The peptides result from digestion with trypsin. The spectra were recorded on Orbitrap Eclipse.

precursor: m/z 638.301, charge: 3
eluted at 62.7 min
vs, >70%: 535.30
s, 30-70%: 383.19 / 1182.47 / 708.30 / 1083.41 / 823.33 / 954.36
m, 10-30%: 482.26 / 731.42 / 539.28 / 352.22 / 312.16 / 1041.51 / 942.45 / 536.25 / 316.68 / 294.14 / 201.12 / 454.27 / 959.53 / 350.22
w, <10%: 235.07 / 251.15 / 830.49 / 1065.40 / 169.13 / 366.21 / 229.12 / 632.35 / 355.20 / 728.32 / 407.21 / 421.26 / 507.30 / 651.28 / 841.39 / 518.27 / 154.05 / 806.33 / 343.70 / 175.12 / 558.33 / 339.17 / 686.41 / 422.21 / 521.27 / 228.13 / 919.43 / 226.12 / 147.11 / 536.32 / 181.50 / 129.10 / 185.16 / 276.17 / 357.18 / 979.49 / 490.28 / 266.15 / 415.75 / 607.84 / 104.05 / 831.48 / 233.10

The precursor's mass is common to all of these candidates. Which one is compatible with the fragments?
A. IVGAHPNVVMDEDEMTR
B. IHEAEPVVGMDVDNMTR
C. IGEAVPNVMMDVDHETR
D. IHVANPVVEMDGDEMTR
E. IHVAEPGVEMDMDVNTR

It's D: IHVANPVVEMDGDEMTR. Matching the b and y ions to the spectrum gives 5 for A, 6 for B, 2 for C, 21 for D and 5 for E.

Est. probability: 99%
Peak labels: y_1 +R (175.12) | y_2 +T (276.17) | y_3 +M (407.21) | y_4 +E (536.25) | y_5 +D (651.28) | y_6 +G (708.30) | y_7 +D (823.33) | y_8 +M (954.36) | y_9 +E (1083.41) | y_10 +V (1182.47) | b_2 +IH (251.15) | b_3 +V (350.22) | b_4 +A (421.26) | b_5 +N (535.30) | b_6 +P (632.35) | b_6 2+ (316.68) | b_7 +V (731.42) | b_7 2+ (366.21) | b_8 +V (830.49) | b_8 2+ (415.75) | b_9 +E (959.53) | y_9-H2O (1065.40) | b_5-NH3 (518.27) | a_5 (507.30) | int. VE-CO (201.12) | int. VE (229.12) | int. MT (233.10) | int. HVAN (422.21) | immonium M (104.05)